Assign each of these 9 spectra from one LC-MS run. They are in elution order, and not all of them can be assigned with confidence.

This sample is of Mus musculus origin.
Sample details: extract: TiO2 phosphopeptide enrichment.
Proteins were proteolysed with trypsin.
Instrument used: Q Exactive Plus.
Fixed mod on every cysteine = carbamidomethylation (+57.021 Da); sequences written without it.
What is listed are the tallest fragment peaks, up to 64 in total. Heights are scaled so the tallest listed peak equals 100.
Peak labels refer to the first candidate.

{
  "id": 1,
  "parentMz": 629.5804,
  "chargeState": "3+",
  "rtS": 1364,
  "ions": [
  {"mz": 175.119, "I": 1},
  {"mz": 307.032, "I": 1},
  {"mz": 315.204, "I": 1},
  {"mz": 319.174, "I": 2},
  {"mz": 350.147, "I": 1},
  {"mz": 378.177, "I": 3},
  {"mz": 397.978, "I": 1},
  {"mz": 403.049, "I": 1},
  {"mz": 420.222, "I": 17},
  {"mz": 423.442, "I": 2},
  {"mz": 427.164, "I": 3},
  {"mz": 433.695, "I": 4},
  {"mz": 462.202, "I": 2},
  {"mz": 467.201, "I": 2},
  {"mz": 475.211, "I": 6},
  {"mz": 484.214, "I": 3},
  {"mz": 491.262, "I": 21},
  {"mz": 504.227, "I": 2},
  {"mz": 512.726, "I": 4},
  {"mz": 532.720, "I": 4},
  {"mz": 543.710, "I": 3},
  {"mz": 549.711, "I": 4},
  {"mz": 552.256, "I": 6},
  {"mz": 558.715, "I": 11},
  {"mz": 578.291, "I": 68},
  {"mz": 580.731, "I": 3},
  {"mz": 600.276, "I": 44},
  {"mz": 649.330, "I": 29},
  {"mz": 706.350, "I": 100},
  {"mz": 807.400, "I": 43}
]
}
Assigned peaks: y(1) +R at 175.119 | y(3) +SG at 319.174 | y(4) +T at 420.222 | y(5) +A at 491.262 | y(6) +S at 578.291 | y(7) +A at 649.330 | y(8) +G at 706.350 | y(9) +T at 807.400 | b(6)-98 at 600.276
Peptide: S[Phospho]RTGSES[Phospho]SQTGASATSGR
Confidence in the match: less likely
Also possible: S[Phospho]RTGSESS[Phospho]QTGASATSGR - less likely; SRTGS[Phospho]ES[Phospho]SQTGASATSGR - less likely; SRTGS[Phospho]ESS[Phospho]QTGASATSGR - less likely
The doubt is over which residue is modified.

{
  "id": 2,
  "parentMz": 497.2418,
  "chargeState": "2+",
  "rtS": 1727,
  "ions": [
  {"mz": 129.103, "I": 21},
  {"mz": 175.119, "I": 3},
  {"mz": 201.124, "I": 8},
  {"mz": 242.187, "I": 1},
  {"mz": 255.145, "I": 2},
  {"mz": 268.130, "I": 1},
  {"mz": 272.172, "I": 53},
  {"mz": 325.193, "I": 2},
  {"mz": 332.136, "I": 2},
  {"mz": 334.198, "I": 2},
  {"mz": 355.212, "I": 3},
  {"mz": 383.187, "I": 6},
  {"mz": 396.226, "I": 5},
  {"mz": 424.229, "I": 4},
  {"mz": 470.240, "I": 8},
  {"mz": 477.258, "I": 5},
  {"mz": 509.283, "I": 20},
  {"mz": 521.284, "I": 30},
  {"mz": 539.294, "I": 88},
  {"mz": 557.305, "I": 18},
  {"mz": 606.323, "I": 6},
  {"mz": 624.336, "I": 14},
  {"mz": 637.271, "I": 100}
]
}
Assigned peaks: y(1) +R at 175.119 | y(2) +P at 272.172 | y(5) +PST[Phospho] at 637.271 | y(6)(2+) +K at 383.187 | y(2)-17 at 255.145 | y(3)-98 at 355.212 | y(5)-98 at 539.294 | y(6)-98(2+) at 334.198 | b(6)-98 at 624.336 | a(2) at 201.124 | LK internal at 242.187
Peptide: DLKPST[Phospho]PR
Confidence in the match: highly likely
Modifications: phosphorylation on T6
From protein: Nucleophosmin (Npm1, Q61937)

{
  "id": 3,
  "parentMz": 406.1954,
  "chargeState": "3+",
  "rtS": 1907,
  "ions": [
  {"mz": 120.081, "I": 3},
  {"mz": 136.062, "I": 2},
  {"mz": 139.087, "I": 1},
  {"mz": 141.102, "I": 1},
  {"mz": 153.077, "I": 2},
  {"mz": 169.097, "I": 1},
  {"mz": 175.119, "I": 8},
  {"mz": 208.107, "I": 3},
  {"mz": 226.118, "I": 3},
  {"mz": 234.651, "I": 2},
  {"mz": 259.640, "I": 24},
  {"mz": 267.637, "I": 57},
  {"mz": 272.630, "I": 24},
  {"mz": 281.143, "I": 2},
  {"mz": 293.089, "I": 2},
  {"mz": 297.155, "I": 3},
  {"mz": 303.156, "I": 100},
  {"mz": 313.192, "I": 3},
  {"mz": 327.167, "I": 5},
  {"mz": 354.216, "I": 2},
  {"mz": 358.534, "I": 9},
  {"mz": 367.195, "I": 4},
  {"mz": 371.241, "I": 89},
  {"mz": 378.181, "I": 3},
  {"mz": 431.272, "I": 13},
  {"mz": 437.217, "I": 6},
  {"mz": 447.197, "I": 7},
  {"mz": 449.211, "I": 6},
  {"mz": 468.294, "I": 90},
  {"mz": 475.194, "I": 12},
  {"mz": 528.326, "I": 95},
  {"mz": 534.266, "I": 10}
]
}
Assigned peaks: y(1) +R at 175.119 | y(3) +PV at 371.241 | y(4) +P at 468.294 | y(4)(2+) at 234.651 | b(2) +AP at 169.097 | b(3) +Q at 297.155 | y(3)-17 at 354.216 | a(2) at 141.102 | PQT internal at 327.167
Peptide: APQTSS[Phospho]PPPVR
Confidence in the match: about even
Also possible: APQTS[Phospho]SPPPVR - less likely; APQT[Phospho]SSPPPVR - less likely
The doubt is over which residue is modified.
From protein: Serine/arginine repetitive matrix protein 1 (Srrm1, Q52KI8)

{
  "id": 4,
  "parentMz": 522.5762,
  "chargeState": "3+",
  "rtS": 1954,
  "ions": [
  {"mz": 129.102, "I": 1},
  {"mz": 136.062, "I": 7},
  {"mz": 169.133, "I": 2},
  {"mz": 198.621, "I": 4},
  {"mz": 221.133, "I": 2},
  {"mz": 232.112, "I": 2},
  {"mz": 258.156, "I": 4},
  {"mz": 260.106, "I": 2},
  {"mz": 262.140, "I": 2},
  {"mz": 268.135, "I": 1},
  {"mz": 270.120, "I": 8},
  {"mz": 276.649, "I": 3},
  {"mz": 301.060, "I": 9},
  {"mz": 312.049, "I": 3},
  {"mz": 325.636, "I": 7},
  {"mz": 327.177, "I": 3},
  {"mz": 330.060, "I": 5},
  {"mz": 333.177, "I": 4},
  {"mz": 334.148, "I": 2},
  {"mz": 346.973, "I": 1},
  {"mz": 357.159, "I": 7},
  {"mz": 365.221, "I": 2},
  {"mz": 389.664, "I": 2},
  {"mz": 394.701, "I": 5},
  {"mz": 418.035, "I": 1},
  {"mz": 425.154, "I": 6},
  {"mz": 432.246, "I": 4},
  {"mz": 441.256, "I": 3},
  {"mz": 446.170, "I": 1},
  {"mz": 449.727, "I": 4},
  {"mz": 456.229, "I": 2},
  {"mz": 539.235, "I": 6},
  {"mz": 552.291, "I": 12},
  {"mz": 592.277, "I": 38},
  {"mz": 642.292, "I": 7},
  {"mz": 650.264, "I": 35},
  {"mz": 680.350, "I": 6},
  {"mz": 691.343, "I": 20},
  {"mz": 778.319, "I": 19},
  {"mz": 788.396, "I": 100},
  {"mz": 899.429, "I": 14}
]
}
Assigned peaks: y(2) +DK at 262.140 | y(3) +A at 333.177 | y(4) +V at 432.246 | y(5) +C at 592.277 | y(6) +V at 691.343 | y(7) +P at 788.396 | y(7)(2+) at 394.701 | b(2) +TR at 258.156 | b(3) +S[Phospho] at 425.154 | b(5) +PQ at 650.264 | b(5)(2+) at 325.636 | b(6) +Q at 778.319 | b(6)(2+) at 389.664 | y(1)-18 at 129.102 | y(8)-17 at 899.429 | y(8)-18(2+) at 449.727 | b(3)-98 at 327.177 | b(5)-98 at 552.291 | b(5)-98(2+) at 276.649 | b(6)-98 at 680.350 | VC-28 internal at 232.112 | VC internal at 260.106 | PVC internal at 357.159 | CVAD internal at 446.170 | PVCV internal at 456.229 | PVCVAD internal at 642.292
Peptide: TRS[Phospho]PQQPVCVADK
Confidence in the match: almost certain
Modifications: phosphorylation on S3
From protein: Ribosomal RNA processing protein 36 homolog (Rrp36, Q3UFY0)

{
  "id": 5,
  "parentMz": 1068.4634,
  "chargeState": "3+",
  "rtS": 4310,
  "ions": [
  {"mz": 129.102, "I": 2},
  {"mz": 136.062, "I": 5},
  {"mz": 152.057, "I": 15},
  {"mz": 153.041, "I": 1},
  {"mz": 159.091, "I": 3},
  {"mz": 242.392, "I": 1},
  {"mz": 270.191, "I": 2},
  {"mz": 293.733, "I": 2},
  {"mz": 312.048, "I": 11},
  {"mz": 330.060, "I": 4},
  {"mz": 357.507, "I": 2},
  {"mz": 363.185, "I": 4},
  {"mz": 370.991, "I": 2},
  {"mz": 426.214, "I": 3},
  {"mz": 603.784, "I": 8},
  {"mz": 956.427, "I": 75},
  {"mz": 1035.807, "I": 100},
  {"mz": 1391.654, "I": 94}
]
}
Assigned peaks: y(3) +SEK at 363.185 | y(9) at 956.427 | y(11)(2+) +HL at 603.784 | y(14) +GAG at 1391.654 | b(2) +RL at 270.191 | y(1)-18 at 129.102 | parent-98(3+) at 1035.807 | imm(W) at 159.091
Peptide: RLS[Phospho]ENNCSLDDWEIGAGHLSSSAFNSEK
Confidence in the match: less likely
Also possible: RLSENNCS[Phospho]LDDWEIGAGHLSSSAFNSEK - less likely
The doubt is over which residue is modified.

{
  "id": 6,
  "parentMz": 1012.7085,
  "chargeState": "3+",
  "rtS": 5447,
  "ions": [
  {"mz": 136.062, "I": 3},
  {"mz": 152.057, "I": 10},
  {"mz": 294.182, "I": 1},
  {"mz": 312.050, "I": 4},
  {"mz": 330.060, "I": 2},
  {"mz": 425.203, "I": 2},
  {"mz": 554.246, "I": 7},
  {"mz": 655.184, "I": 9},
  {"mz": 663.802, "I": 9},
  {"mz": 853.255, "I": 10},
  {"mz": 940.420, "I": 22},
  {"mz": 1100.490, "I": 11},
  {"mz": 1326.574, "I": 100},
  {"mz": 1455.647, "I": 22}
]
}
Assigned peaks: y(2) +FK at 294.182 | y(10) at 1100.490 | y(12) +PE at 1326.574 | y(12)(2+) at 663.802 | y(13) +E at 1455.647 | y(17)(2+) at 940.420 | b(6)-98 at 655.184 | PPTE internal at 425.203 | PPTEE internal at 554.246
Peptide: [Gln->pyro-Glu]-QDEDS[Phospho]DSEMGPPTEEPEEEDGAAFSFK
Confidence in the match: about even
Also possible: [Gln->pyro-Glu]-QDEDSDS[Phospho]EMGPPTEEPEEEDGAAFSFK - less likely
The doubt is over which residue is modified.

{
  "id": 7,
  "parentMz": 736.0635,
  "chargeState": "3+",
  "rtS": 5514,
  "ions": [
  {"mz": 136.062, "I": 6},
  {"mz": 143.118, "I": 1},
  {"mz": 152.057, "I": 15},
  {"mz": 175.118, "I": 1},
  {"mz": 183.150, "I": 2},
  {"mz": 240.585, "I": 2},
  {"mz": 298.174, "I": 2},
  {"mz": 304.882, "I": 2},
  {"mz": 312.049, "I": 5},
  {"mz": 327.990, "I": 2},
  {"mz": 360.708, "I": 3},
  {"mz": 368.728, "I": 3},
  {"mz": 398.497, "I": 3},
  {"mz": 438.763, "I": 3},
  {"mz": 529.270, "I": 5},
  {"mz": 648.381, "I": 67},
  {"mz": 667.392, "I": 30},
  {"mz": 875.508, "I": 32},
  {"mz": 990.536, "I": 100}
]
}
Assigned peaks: y(1) +R at 175.118 | y(5) at 648.381 | y(7) +NI at 875.508 | y(8) +D at 990.536 | b(6)-98 at 667.392
Peptide: INRLST[Phospho]PIAGLDNINVFLR
Confidence in the match: about even
Also possible: INRLS[Phospho]TPIAGLDNINVFLR - less likely
The doubt is over which residue is modified.
From protein: LIM domain only 7 (Lmo7, A0AAQ4VMW3)

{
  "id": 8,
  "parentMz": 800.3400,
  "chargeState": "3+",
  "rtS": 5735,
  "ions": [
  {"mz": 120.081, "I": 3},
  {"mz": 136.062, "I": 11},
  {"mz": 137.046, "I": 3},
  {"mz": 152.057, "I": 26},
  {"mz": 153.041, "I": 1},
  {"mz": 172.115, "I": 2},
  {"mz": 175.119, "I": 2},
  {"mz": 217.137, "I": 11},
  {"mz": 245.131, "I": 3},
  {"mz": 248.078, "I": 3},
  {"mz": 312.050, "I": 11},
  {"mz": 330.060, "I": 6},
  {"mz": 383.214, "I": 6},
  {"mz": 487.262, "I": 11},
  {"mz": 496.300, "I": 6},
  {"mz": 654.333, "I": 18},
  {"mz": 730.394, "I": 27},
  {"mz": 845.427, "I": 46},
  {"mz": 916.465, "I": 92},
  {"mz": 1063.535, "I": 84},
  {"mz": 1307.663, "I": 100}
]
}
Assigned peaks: y(1) +R at 175.119 | y(3) +AH at 383.214 | y(4) +L at 496.300 | y(6) +SF at 730.394 | y(7) +D at 845.427 | y(8) +A at 916.465 | y(9) +F at 1063.535 | y(11) +PF at 1307.663 | y(11)(2+) at 654.333 | b(2) +ML at 245.131 | a(2) at 217.137 | imm(F) at 120.081
Peptide: MLS[Phospho]SSFEDDPFFADSFLAHR
Confidence in the match: less likely
Also possible: MLSS[Phospho]SFEDDPFFADSFLAHR - less likely; MLSSS[Phospho]FEDDPFFADSFLAHR - less likely
The doubt is over which residue is modified.
From protein: Myeloid leukemia factor 1 (Mlf1, Q9QWV4)

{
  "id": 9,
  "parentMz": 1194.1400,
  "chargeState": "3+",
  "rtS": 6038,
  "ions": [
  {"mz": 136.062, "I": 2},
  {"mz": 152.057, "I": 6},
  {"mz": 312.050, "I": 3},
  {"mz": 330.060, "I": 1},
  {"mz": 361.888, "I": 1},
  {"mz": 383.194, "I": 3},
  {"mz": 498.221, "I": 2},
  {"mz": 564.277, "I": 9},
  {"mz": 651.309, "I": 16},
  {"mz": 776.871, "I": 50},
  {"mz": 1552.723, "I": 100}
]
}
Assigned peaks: no ion series assigned
Peptide: unidentified